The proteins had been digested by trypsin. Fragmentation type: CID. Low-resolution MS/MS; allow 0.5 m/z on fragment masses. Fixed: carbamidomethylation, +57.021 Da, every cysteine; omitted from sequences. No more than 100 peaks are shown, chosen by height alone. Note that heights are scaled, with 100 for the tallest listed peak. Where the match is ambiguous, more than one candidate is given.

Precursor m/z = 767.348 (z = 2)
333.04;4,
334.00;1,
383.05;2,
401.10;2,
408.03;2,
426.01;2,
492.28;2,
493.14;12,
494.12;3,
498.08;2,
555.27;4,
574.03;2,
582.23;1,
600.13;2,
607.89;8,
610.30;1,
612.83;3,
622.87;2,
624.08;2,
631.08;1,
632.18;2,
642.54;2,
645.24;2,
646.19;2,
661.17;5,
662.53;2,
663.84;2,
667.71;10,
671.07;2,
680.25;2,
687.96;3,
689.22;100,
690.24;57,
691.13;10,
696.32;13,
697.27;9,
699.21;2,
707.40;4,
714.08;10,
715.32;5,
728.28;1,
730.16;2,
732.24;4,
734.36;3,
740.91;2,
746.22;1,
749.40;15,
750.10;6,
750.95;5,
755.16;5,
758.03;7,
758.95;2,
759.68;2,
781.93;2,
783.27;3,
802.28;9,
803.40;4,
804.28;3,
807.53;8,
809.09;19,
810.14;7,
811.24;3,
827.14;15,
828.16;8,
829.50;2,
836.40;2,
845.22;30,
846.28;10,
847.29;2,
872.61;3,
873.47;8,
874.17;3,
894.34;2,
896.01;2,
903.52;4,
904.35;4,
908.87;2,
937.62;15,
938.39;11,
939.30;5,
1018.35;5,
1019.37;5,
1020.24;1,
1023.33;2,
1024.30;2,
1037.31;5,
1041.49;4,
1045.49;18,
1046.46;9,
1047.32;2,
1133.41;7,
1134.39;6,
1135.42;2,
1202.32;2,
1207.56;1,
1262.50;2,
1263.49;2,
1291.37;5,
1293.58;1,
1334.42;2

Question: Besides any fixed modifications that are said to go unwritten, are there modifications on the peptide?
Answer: Nope.

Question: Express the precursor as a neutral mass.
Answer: It comes to 1532.681 Da, via (m/z − 1.00728) × 2.

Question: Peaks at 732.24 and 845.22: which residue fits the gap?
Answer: A gap of 112.98 fits leucine or isoleucine (L/I), residue mass 113.08.

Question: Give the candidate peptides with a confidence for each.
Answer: EAAEDDTLPVCWK
Assignment confidence: confident

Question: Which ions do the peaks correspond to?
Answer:
y2	333.04
b4-18	383.05
b4	401.10
y3	493.14
y3+i	494.12
b6	631.08
y11^2	667.71
y5	689.22
y5+i	690.24
b7-18	714.08
b7	732.24
y6	802.28
y6+i	803.40
b8-18	827.14
b8-18+i	828.16
b8	845.22
b8+i	846.28
y7	903.52
y8	1018.35
b10	1041.49
y9	1133.41
y9+i	1134.39
y10	1262.50
y10+i	1263.49

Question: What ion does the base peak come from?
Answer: m/z 689.22: y5, the last 5 residues (PVCWK), charge 1+.

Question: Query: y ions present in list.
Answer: y2, y3, y5, y6, y7, y8, y9, y10 and y11.